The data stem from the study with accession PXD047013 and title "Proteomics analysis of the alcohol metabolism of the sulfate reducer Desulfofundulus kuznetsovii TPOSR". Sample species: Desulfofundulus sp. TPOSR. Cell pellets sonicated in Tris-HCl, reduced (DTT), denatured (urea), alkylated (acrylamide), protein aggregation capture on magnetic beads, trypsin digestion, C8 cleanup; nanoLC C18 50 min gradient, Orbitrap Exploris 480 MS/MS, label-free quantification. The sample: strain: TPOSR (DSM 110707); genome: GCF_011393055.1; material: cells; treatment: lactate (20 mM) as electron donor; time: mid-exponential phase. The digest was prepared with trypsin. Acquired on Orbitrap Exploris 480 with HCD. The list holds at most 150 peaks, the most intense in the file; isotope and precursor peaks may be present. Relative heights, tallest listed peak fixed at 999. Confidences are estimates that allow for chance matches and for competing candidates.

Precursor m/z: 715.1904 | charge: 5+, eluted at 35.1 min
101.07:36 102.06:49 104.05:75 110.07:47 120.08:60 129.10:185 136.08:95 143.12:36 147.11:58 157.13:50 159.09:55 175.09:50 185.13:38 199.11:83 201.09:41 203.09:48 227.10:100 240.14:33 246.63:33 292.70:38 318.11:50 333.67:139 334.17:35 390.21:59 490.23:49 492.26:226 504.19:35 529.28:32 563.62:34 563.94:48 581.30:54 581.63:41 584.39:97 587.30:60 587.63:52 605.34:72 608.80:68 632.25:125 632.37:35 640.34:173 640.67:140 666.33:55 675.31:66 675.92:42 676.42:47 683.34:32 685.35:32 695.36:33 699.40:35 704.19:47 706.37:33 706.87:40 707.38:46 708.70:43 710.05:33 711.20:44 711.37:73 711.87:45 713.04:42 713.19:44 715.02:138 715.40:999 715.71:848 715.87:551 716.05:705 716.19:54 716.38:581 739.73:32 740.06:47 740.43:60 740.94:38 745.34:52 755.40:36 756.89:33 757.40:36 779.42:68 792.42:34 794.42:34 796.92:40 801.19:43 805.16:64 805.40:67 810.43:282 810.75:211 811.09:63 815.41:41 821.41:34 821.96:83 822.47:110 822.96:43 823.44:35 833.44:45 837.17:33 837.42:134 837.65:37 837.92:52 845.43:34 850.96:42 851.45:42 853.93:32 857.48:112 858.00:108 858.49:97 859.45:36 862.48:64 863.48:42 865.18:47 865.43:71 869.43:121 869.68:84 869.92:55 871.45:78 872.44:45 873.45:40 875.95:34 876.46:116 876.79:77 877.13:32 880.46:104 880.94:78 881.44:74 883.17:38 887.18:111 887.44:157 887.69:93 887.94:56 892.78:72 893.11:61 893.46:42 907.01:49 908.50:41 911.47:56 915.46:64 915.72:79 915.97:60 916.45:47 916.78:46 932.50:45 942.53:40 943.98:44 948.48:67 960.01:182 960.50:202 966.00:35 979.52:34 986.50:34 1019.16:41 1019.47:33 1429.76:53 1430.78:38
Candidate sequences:
- RVDSAHLPTKYGDFTAVAYESLLDGKGHLALVK 90%
PTMs: none
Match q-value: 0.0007
From protein: Riboflavin biosynthesis protein RibBA (ribBA, A0A1M6KFX9)
Order not fixed by the main ion series: R1-A5, T9-F14, S21-V32
Interpreted peaks:
immonium E 102.06
immonium H 110.07
immonium F 120.08
y1-H2O+ 129.10
immonium Y 136.08
y1+ 147.11
b6++ 333.67
int(VAY) 334.17
b7++ 390.21
b5+ 529.28
b15+++ 563.62
b16+++ 587.30
b16+++ iso1 587.63
b6+ 666.33
y13++ 675.92
y13++ iso1 676.42
y14++ 740.43
b7+ 779.42
b14++ 794.42
y15++ 821.96
y15++ iso1 822.47
y16++ 857.48
b8-NH3+ 859.45
b16-H2O++ 871.45
b8+ 876.46
b16++ 880.46
y17++ 907.01
y18++ 942.53